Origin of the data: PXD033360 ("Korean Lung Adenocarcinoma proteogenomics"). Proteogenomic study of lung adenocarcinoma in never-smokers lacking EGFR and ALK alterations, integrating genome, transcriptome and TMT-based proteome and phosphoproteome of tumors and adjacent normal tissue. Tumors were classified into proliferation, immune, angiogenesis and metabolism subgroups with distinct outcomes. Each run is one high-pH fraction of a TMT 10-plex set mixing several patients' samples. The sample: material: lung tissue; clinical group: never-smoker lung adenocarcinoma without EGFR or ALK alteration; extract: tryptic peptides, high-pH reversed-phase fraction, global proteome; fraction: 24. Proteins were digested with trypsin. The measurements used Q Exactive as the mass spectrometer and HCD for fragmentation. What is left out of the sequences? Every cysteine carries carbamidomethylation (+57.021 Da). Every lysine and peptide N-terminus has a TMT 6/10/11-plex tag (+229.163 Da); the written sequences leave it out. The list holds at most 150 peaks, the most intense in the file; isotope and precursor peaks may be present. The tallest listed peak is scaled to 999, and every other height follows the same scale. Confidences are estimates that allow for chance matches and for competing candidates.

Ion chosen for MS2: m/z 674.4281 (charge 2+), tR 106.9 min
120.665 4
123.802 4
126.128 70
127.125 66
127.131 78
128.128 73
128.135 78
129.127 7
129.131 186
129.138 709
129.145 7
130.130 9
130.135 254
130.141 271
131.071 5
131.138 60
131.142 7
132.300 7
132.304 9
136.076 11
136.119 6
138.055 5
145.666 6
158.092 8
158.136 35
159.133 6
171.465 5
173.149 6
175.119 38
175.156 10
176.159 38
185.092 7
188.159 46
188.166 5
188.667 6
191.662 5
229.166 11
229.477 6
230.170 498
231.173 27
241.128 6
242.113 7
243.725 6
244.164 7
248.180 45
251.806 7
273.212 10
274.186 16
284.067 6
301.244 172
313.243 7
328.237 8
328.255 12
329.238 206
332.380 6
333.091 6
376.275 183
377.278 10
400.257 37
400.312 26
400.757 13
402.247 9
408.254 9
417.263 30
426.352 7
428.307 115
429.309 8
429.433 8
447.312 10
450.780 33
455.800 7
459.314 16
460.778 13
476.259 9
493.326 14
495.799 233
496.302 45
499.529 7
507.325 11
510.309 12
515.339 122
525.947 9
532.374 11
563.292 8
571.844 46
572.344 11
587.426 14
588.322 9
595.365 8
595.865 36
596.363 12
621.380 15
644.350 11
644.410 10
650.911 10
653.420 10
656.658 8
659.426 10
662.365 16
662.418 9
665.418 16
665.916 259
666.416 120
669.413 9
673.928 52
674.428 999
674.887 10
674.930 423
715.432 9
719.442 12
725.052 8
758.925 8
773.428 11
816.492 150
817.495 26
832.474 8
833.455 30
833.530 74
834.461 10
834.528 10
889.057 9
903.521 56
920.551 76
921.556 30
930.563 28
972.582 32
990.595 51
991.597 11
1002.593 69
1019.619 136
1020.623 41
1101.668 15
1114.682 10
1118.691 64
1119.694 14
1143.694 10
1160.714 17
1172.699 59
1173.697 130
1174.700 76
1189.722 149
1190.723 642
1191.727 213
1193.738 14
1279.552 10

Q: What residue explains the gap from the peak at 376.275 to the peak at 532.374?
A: Spacing 156.099 -> arginine (R), residue mass 156.101.

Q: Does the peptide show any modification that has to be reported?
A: No modifications to list.

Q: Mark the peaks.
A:
mz,ion
376.275,y1 +K
532.374,y2 +R
417.263,y5++ +PGF
920.551,y6 +S
460.778,y6++
1019.619,y7 +V
510.309,y7++
329.238,b1 +V
428.307,b2 +V
515.339,b3 +S
669.413,b5 +PG
972.582,b7 +FR
662.418,y3-NH3
719.442,y4-NH3
903.521,y6-NH3
1002.593,y7-NH3
301.244,a1
400.312,a2
665.418,precursor-H2O++
665.916,precursor-NH3++
674.428,precursor++
242.113,internal-SPG
230.170,intact tag
126.128,reporter ion
127.125,reporter ion
127.131,reporter ion
128.128,reporter ion
128.135,reporter ion
129.127,reporter ion
129.131,reporter ion
129.138,reporter ion
129.145,reporter ion
130.130,reporter ion
130.135,reporter ion
130.141,reporter ion
131.138,reporter ion
131.142,reporter ion
231.173,intact tag isotope
377.278,y1 isotope
429.309,b2 isotope
666.416,precursor-NH3++ isotope
674.930,precursor++ isotope
921.556,y6 isotope
1020.623,y7 isotope

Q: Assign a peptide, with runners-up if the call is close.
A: VVSPGFRK
Confidence: 0.98

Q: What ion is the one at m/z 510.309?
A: m/z 510.309: y7++, the last 7 residues (VSPGFRK), charge 2+.